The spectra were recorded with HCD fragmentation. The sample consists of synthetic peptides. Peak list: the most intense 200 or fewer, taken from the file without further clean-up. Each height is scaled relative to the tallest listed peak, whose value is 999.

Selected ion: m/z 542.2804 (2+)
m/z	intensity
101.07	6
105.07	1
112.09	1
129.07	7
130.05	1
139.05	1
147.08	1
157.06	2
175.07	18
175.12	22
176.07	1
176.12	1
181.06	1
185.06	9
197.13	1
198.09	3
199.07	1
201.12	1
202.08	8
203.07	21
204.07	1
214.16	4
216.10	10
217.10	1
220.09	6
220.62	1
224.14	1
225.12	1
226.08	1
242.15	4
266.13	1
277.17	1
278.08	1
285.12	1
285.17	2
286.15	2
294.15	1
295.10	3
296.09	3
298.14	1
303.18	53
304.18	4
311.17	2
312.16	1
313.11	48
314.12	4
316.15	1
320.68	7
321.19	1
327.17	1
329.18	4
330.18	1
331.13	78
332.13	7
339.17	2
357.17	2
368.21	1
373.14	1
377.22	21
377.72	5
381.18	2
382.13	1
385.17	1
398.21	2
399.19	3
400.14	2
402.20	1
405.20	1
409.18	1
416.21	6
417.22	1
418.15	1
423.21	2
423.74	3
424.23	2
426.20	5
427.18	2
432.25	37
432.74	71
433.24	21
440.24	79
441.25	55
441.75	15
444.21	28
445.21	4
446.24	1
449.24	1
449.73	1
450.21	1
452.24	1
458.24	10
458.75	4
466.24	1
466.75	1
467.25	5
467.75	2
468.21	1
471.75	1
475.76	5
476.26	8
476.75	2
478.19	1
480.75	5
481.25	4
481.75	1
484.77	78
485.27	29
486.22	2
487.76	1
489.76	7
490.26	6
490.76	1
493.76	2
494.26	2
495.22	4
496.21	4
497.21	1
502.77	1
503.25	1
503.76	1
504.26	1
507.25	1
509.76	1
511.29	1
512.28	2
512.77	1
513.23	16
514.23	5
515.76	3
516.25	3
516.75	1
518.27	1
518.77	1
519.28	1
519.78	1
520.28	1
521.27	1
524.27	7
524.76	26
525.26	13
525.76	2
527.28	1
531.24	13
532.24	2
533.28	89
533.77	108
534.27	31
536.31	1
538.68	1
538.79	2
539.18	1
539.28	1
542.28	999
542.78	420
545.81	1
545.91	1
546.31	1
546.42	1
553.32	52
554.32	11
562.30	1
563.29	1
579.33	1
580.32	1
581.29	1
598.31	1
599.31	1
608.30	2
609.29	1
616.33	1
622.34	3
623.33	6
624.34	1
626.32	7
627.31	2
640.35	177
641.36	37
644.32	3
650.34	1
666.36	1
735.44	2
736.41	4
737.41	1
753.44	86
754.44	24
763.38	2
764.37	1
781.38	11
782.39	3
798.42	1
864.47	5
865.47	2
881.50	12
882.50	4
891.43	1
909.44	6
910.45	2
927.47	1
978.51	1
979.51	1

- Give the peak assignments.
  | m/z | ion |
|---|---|
| 175.12 | y1 |
| 303.18 | y2 |
| 440.24 | y3 |
| 553.32 | y4 |
| 277.17 | y4^2 |
| 640.35 | y5 |
| 320.68 | y5^2 |
| 753.44 | y6 |
| 377.22 | y6^2 |
| 881.50 | y7 |
| 441.25 | y7^2 |
| 484.77 | y8^2 |
| 203.07 | b2 |
| 331.13 | b3 |
| 444.21 | b4 |
| 531.24 | b5 |
| 644.32 | b6 |
| 781.38 | b7 |
| 909.44 | b8 |
| 285.17 | y2-H2O |
| 286.15 | y2-NH3 |
| 423.21 | y3-NH3 |
| 622.34 | y5-H2O |
| 623.33 | y5-NH3 |
| 736.41 | y6-NH3 |
| 368.21 | y6-H2O^2 |
| 864.47 | y7-NH3 |
| 432.25 | y7-H2O^2 |
| 432.74 | y7-NH3^2 |
| 475.76 | y8-H2O^2 |
| 476.26 | y8-NH3^2 |
| 185.06 | b2-H2O |
| 313.11 | b3-H2O |
| 426.20 | b4-H2O |
| 427.18 | b4-NH3 |
| 513.23 | b5-H2O |
| 626.32 | b6-H2O |
| 763.38 | b7-H2O |
| 891.43 | b8-H2O |
| 175.07 | a2 |
| 416.21 | a4 |
| 503.25 | a5 |
| 616.33 | a6 |
| 533.28 | prec-H2O^2 |
| 533.77 | prec-NH3^2 |
| 542.28 | prec^2 |
| 198.09 | int SQ-H2O |
| 201.12 | int LS |
| 214.16 | int QL-CO |
| 216.10 | int SQ |
| 242.15 | int QL |
| 266.13 | int HQ |
| 311.17 | int SQL-H2O |
| 329.18 | int SQL |
| 466.24 | int SLHQ |
| 101.07 | imm Q |
| 112.09 | imm R-NH3 |
| 176.07 | a2 M+1 |
| 176.12 | y1 M+1 |
| 204.07 | b2 M+1 |
| 217.10 | int SQ M+1 |
| 304.18 | y2 M+1 |
| 314.12 | b3-H2O M+1 |
| 330.18 | int SQL M+1 |
| 332.13 | b3 M+1 |
| 377.72 | y6^2 M+1 |
| 417.22 | a4 M+1 |
| 433.24 | y7-NH3^2 M+1 |
| 441.75 | y7^2 M+1 |
| 445.21 | b4 M+1 |
| 485.27 | y8^2 M+1 |
| 532.24 | b5 M+1 |
| 534.27 | prec-NH3^2 M+1 |
| 542.78 | prec^2 M+1 |
| 554.32 | y4 M+1 |
| 624.34 | y5-NH3 M+1 |
| 641.36 | y5 M+1 |
| 737.41 | y6-NH3 M+1 |
| 754.44 | y6 M+1 |
| 782.39 | b7 M+1 |
| 865.47 | y7-NH3 M+1 |
| 882.50 | y7 M+1 |
| 910.45 | b8 M+1 |

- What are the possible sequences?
  DSQLSLHQR, 99%